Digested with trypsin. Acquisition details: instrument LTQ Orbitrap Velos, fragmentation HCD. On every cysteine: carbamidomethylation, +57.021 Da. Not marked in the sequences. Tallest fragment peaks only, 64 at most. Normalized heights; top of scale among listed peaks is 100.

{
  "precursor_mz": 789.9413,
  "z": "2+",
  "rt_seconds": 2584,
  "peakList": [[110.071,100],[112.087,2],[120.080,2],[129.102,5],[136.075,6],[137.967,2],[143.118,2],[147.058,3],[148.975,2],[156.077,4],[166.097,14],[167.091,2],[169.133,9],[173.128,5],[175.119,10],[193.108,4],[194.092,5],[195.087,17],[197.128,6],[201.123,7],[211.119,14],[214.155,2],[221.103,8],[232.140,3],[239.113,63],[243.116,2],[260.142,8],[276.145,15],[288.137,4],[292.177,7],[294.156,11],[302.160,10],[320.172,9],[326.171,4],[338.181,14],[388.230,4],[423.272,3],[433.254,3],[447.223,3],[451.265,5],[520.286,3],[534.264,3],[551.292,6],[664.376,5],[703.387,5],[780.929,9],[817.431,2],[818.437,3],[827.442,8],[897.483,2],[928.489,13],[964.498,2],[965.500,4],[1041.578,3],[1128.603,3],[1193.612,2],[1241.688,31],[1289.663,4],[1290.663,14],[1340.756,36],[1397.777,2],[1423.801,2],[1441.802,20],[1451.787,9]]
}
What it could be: {"HTVISLTYIYGVGR": 0.90}
Chemical formula: C73H115N19O20
Calculated monoisotopic mass: 1577.8566 Da
Intensity explained: 67%
Cleavages seen: 12 of 13
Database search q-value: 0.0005
Measured neutral mass: 1577.868 Da
Peak assignments: 110.071 is immonium H, 112.087 is immonium R-NH3, 136.075 is immonium Y, 173.128 is int. TV-CO, 175.119 is y1, 201.123 is int. TV, 211.119 is a2, 221.103 is b2-H2O, 232.140 is y2, 239.113 is b2, 320.172 is b3-H2O, 338.181 is b3, 388.230 is y4, 423.272 is a4, 433.254 is b4-H2O, 451.265 is b4, 520.286 is b5-H2O, 534.264 is y5-NH3, 551.292 is y5, 664.376 is y6, 780.929 is prec-H2O^2, 827.442 is y7, 897.483 is b8-H2O, 928.489 is y8, 1041.578 is y9, 1128.603 is y10, 1241.688 is y11, 1340.756 is y12, 1423.801 is y13-H2O, 1441.802 is y13